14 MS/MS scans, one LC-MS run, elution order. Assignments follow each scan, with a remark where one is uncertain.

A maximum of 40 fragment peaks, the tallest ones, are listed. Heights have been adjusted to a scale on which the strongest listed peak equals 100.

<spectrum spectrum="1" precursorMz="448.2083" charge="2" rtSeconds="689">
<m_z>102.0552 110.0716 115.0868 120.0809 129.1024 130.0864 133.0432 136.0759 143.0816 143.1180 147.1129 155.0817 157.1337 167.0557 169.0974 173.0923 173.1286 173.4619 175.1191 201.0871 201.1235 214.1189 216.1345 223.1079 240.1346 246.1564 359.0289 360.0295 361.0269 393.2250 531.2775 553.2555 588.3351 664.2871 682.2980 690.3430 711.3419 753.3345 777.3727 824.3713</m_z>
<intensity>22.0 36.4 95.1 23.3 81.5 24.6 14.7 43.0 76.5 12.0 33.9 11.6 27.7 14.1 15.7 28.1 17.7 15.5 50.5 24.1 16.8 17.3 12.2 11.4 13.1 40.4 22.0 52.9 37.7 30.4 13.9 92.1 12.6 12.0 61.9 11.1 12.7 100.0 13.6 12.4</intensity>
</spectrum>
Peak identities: 102.06 = imm(E); 115.09 = a2; 120.08 = imm(F); 133.04 = imm(C(cam)); 143.08 = b2; 173.09 = AE-CO internal; 175.12 = y1; 201.09 = AE internal; 214.12 = b3; 246.16 = y2; 393.23 = y3; 553.26 = y4; 664.29 = y5-H2O; 682.30 = y5; 753.33 = y6; 824.37 = y7
First choice: AAAEC[Carbamidomethyl]FAR
How sure: firm, 99%
Monoisotopic mass: 894.4018 Da
Bonds covered: 7 of 7
Measured neutral mass: 894.402 Da
Residues the ladder does not order: none

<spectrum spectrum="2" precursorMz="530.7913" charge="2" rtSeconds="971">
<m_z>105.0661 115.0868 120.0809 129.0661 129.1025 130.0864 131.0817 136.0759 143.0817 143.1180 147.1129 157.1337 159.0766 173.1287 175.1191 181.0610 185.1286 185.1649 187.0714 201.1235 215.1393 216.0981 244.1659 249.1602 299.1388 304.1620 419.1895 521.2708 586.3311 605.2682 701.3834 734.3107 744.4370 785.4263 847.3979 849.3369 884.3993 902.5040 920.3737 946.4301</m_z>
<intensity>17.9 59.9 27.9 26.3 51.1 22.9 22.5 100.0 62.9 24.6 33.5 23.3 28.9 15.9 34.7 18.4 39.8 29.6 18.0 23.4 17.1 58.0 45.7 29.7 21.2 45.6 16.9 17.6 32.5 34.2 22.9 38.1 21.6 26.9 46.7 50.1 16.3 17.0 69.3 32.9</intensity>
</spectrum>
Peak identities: 131.08 = a2; 159.08 = b2; 175.12 = y1; 216.10 = b3; 299.14 = b4-H2O; 744.44 = y7; 902.50 = y9
First choice: SAGTSAQILGR
How sure: good, 90%
Monoisotopic mass: 1059.5673 Da
Bonds covered: 4 of 10
Measured neutral mass: 1059.568 Da
Residues the ladder does not order: S1-A2, S5-G10
Looks chimeric with: AAADEWDER (2+, m/z 531.73): 143.08 = b2; 304.16 = y2; 419.19 = y3; 605.27 = y4; 734.31 = y5; 849.34 = y6; 920.37 = y7

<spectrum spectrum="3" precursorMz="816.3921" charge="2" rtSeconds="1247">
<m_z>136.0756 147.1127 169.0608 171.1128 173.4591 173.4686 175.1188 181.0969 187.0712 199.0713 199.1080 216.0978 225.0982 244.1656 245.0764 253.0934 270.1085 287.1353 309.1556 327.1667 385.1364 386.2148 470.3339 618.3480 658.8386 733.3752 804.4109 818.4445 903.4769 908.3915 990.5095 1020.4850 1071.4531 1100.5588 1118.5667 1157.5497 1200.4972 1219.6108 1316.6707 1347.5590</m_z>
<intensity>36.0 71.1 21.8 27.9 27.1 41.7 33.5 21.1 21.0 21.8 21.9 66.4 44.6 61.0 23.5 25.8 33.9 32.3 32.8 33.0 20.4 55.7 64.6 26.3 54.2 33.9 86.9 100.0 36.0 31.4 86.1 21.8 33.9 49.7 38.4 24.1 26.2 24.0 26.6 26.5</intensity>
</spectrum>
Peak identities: 147.11 = y1; 169.06 = b2-H2O; 187.07 = b2; 309.16 = PTQ-H2O internal; 327.17 = PTQ internal; 618.35 = y5; 658.84 = y12++; 733.38 = y6; 804.41 = y7; 903.48 = y8; 990.51 = y9; 1100.56 = y10-H2O; 1118.57 = y10; 1219.61 = y11; 1316.67 = y12
First choice: EGEPTQSVADQETIK
How sure: firm, 99%
Monoisotopic mass: 1630.7686 Da
Bonds covered: 10 of 14
Measured neutral mass: 1630.770 Da
Residues the ladder does not order: E1-G2, Q11-I14

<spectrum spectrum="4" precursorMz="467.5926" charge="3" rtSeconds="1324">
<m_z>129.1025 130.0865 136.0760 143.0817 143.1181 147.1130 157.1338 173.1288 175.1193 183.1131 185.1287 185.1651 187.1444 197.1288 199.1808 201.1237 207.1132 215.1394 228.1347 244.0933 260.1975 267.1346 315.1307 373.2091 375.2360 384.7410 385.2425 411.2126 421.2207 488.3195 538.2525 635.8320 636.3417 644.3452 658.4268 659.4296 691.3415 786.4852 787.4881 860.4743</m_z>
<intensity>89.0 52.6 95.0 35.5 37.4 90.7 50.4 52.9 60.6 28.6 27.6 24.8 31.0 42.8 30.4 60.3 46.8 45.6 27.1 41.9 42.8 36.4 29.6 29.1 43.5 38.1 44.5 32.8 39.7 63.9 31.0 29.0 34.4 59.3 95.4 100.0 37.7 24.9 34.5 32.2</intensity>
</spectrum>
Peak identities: 129.10 = y1-H2O; 130.09 = y1-NH3; 147.11 = y1; 228.13 = b2; 260.20 = y2; 635.83 = y11-NH3++; 644.35 = y11++; 860.47 = y7
First choice: INEALEKDEVIK
How sure: good, 90%
Monoisotopic mass: 1399.7559 Da
Bonds covered: 5 of 11
Measured neutral mass: 1399.756 Da
Residues the ladder does not order: E3-L5, E6-V10

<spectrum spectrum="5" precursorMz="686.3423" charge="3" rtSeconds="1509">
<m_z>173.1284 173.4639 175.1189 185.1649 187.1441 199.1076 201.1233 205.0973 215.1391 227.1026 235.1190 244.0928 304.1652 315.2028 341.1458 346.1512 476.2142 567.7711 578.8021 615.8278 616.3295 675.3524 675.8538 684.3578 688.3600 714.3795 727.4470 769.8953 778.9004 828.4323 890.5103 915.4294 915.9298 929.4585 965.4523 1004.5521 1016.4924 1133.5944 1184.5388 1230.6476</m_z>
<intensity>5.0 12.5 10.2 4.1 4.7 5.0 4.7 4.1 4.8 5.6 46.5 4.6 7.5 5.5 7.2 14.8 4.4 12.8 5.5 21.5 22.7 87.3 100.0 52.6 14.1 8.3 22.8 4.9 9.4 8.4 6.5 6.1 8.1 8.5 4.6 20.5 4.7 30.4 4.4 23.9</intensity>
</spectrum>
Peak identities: 201.12 = y2-NH3; 315.20 = y3; 915.43 = y17++; 915.93 = y17++ isotope; 1184.54 = y11
First choice: KVEAAQFVATHDGEVC[Carbamidomethyl]PAK
How sure: tentative, 60%
Measured neutral mass: 2056.005 Da

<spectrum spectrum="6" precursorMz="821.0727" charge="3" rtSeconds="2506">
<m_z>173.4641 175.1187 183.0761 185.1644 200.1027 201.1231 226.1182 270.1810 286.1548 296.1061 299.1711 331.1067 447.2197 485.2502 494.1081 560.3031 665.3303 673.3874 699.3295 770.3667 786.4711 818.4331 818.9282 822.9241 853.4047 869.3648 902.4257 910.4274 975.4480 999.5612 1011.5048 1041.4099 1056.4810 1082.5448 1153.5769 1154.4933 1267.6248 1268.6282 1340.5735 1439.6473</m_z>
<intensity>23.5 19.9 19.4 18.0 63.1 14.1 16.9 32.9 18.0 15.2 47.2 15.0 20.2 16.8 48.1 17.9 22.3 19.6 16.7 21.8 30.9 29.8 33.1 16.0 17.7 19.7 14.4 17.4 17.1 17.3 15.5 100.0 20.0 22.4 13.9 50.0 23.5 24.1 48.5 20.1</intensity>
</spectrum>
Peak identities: 226.12 = b2-NH3; 447.22 = y4; 560.30 = y5; 673.39 = y6; 786.47 = y7
First choice: NKPSYSPNIEC[Carbamidomethyl]GDNVIIINADK
How sure: tentative, 60%
Measured neutral mass: 2460.196 Da
Looks chimeric with: AQVWLGDGYDEETR (2+, m/z 819.87): 175.12 = y1; 200.10 = b2; 299.17 = b3; 485.25 = b4; 869.36 = y7; 1041.41 = y9; 1154.49 = y10; 1340.57 = y11; 1439.65 = y12

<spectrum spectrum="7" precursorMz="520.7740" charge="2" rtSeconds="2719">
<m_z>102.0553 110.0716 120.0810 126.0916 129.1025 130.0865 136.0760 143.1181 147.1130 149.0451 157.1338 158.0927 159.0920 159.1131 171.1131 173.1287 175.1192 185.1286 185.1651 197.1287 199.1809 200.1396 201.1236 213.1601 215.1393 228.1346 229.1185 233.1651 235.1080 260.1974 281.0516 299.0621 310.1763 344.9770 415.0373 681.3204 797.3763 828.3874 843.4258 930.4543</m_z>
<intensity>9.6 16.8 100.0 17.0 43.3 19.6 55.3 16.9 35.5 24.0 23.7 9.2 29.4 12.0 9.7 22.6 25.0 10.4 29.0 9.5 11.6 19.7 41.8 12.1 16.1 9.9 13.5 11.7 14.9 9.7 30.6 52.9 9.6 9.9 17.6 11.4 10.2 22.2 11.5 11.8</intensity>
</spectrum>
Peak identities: 120.08 = imm(F); 129.10 = y1-H2O; 130.09 = y1-NH3; 147.11 = y1; 185.17 = a2; 213.16 = b2; 681.32 = y7; 828.39 = y8
First choice: VLFSADGFGK
How sure: good, 90%
Monoisotopic mass: 1039.5338 Da
Bonds covered: 3 of 9
Measured neutral mass: 1039.533 Da
Residues the ladder does not order: V1-L2, S4-G9

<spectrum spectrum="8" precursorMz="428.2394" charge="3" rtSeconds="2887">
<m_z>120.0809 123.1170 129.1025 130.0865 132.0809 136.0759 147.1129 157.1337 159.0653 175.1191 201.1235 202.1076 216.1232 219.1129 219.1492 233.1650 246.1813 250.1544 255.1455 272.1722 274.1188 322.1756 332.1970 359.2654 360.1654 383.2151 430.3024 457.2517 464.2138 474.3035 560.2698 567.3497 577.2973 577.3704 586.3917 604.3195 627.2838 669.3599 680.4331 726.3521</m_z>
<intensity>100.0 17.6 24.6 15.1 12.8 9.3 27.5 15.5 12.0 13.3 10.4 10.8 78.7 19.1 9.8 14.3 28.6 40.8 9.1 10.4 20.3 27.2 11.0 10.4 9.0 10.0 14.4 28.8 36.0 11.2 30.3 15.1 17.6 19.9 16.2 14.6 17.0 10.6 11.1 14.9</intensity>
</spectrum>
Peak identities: 120.08 = imm(F); 129.10 = y1-H2O; 130.09 = y1-NH3; 136.08 = imm(Y); 147.11 = y1; 246.18 = y2; 332.20 = FAL internal; 359.27 = y3; 430.30 = y4; 464.21 = b4; 560.27 = b5-NH3; 577.30 = b5; 577.37 = y5
First choice: KGYDIEFALVK
How sure: firm, 99%
Monoisotopic mass: 1281.6969 Da
Bonds covered: 7 of 10
Measured neutral mass: 1281.696 Da
Residues the ladder does not order: K1-D4

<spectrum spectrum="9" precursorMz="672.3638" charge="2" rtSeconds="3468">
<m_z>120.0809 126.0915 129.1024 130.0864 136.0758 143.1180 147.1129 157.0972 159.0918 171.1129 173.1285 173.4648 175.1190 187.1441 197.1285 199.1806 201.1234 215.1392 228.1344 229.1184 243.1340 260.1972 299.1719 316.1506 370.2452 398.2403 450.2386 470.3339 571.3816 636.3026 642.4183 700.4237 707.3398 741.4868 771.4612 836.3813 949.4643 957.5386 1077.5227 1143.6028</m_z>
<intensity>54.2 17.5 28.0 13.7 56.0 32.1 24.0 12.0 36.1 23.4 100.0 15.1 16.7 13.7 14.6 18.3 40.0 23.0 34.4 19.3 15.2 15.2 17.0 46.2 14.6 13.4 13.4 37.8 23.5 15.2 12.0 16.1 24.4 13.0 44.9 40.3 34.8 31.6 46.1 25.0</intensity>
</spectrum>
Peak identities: 129.10 = y1-H2O; 130.09 = y1-NH3; 147.11 = y1; 159.09 = imm(W); 173.13 = a2; 201.12 = b2; 229.12 = ID internal; 260.20 = y2; 316.15 = b3; 470.33 = y4; 571.38 = y5; 700.42 = y6; 771.46 = y7; 957.54 = y8; 1143.60 = y10
First choice: SIDAWAETPILK
How sure: firm, 99%
Monoisotopic mass: 1342.7133 Da
Bonds covered: 9 of 11
Measured neutral mass: 1342.713 Da
Residues the ladder does not order: S1-I2, P9-I10

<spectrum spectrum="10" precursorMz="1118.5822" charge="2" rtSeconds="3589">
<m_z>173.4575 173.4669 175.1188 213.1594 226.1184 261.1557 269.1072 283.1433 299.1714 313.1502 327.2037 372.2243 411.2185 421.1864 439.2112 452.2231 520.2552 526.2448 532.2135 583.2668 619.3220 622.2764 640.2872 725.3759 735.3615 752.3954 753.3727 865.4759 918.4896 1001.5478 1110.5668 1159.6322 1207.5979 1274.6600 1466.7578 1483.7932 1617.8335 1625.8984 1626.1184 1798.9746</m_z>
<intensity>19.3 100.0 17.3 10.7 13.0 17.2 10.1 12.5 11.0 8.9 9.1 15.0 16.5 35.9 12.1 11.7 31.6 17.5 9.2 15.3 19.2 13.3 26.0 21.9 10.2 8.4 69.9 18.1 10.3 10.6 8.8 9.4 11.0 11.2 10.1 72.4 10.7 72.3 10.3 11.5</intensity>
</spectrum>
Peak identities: 213.16 = IV internal; 261.16 = y2; 269.11 = MH internal; 299.17 = QLG internal; 411.22 = a4; 421.19 = y3; 439.21 = b4; 452.22 = HSNI internal; 520.26 = y4; 526.24 = b5; 619.32 = y5; 622.28 = b6-H2O; 640.29 = b6; 725.38 = a7; 735.36 = b7-H2O; 753.37 = b7; 1466.76 = y13-NH3; 1483.79 = y13; 1617.83 = b15
First choice: AVMHSNIPLDQLGQIVVC[Carbamidomethyl]NK
How sure: good, 90%
Monoisotopic mass: 2235.1504 Da
Bonds covered: 8 of 19
Measured neutral mass: 2235.150 Da
Residues the ladder does not order: A1-H4, P8-I15, N19-K20

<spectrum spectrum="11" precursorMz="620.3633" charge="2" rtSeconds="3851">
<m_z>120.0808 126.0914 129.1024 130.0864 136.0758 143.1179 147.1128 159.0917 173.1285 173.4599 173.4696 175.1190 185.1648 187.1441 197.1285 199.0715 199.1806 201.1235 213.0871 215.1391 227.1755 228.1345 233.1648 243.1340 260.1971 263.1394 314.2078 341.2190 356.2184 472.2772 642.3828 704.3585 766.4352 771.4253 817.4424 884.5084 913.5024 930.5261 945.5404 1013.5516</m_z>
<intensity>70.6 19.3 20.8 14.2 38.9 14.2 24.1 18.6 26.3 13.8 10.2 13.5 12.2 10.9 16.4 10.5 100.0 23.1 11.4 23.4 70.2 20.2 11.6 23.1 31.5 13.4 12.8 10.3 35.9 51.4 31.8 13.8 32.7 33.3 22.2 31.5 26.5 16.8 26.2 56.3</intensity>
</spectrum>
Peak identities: 129.10 = y1-H2O; 130.09 = y1-NH3; 147.11 = y1; 199.18 = a2; 213.09 = PD internal; 215.14 = LE-CO internal; 227.18 = b2; 243.13 = LE internal; 260.20 = y2; 356.22 = b3; 472.28 = y4; 642.38 = y6; 771.43 = y7; 884.51 = y8; 1013.55 = y9
First choice: ILEIEGLPDLK
How sure: firm, 99%
Monoisotopic mass: 1238.7122 Da
Bonds covered: 7 of 10
Measured neutral mass: 1238.712 Da
Residues the ladder does not order: G6-L7, P8-D9

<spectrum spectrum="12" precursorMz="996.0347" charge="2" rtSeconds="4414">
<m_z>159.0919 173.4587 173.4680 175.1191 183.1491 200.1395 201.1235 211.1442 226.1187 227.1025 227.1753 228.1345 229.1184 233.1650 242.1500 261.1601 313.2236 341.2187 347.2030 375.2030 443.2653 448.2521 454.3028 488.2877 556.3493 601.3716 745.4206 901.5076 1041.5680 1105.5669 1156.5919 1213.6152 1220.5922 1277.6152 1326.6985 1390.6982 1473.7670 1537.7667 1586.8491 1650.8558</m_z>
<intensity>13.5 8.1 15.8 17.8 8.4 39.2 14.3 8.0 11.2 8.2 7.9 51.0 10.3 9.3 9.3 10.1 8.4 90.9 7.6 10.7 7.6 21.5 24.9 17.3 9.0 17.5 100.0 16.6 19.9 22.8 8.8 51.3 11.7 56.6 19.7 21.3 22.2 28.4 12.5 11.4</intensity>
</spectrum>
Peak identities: 175.12 = y1; 200.14 = a2; 201.12 = TV internal; 227.18 = LI internal; 228.13 = b2; 233.17 = IF-CO internal; 261.16 = IF internal; 313.22 = a3; 341.22 = b3; 347.20 = y3; 448.25 = y4; 454.30 = b4; 601.37 = b5; 745.42 = y7; 901.51 = y9; 1041.57 = y11-CH4SO; 1105.57 = y11; 1156.59 = y12-CH4SO; 1213.62 = y13-CH4SO; 1220.59 = y12; 1277.62 = y13; 1326.70 = y14-CH4SO; 1390.70 = y14; 1473.77 = y15-CH4SO; 1537.77 = y15; 1586.85 = y16-CH4SO; 1650.86 = y16
First choice: NLIIFLGDGM[Oxidation]GVPTVTATR
How sure: firm, 99%
Monoisotopic mass: 1990.0557 Da
Bonds covered: 12 of 18
Measured neutral mass: 1990.055 Da
Residues the ladder does not order: N1-L2, G9-M10, G11-V12, P13-V15, A17-T18

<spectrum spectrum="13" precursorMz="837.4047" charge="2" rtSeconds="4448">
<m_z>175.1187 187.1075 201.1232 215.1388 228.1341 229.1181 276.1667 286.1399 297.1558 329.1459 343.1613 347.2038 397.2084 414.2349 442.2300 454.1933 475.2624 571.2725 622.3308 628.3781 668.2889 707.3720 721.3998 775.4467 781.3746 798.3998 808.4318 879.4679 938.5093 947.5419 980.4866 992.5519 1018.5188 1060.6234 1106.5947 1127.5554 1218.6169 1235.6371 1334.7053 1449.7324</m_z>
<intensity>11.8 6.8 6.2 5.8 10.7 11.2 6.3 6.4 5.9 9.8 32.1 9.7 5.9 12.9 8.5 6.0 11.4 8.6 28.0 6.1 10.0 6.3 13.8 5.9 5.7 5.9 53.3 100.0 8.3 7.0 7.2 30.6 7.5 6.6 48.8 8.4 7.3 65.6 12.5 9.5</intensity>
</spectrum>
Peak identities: 187.11 = y2-NH3; 215.14 = b2; 707.37 = y7; 980.49 = y9; 1127.56 = y10
First choice: ITSNMFC[Carbamidomethyl]LGFLEGGK
How sure: good, 90%
Monoisotopic mass: 1672.7953 Da
Bonds covered: 4 of 14
Measured neutral mass: 1672.795 Da
Residues the ladder does not order: I1-T2, S3-M5, C7-L8, G9-K15

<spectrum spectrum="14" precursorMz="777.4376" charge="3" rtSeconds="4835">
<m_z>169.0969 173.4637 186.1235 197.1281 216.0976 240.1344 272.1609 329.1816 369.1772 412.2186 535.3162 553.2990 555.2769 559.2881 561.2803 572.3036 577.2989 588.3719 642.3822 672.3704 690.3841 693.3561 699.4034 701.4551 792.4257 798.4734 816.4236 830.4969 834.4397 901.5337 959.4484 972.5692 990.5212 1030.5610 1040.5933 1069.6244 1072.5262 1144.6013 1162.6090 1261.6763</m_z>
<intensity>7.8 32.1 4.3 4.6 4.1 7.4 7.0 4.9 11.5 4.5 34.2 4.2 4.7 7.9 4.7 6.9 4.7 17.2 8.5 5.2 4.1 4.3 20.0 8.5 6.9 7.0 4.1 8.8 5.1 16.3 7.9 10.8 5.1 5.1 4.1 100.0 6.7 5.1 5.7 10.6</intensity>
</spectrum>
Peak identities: 169.10 = PA internal; 197.13 = VP internal; 216.10 = TN internal; 240.13 = PAA internal; 272.16 = b3; 329.18 = b4; 369.18 = PAAE internal; 412.22 = b5-H2O; 535.32 = y11++; 559.29 = b6-H2O; 577.30 = b6; 588.37 = y6; 672.37 = b7-H2O; 690.38 = b7; 701.46 = y7; 816.42 = b9-H2O; 830.50 = y8; 834.44 = b9; 901.53 = y9; 972.57 = y10; 1030.56 = b11-H2O; 1069.62 = y11; 1144.60 = b12-H2O; 1162.61 = b12; 1261.68 = b13
First choice: SAIGTFLGSLTNVPAAELGATVLK
How sure: firm, 99%
Monoisotopic mass: 2329.2893 Da
Bonds covered: 12 of 23
Measured neutral mass: 2329.291 Da
Residues the ladder does not order: S1-I3, T5-F6, G8-S9, L10-N12, G19-K24

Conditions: Recorded for this sample: organism: mouse gut microbiome with Escherichia coli spike-in; material: feces peptides spiked with E. coli peptides; treatment: 13C-labeled E. coli peptide spike-in; dose: 2 atom% 13C. The protein sample was treated with trypsin for digestion. MS2 spectra: HCD, acquired on Orbitrap Fusion.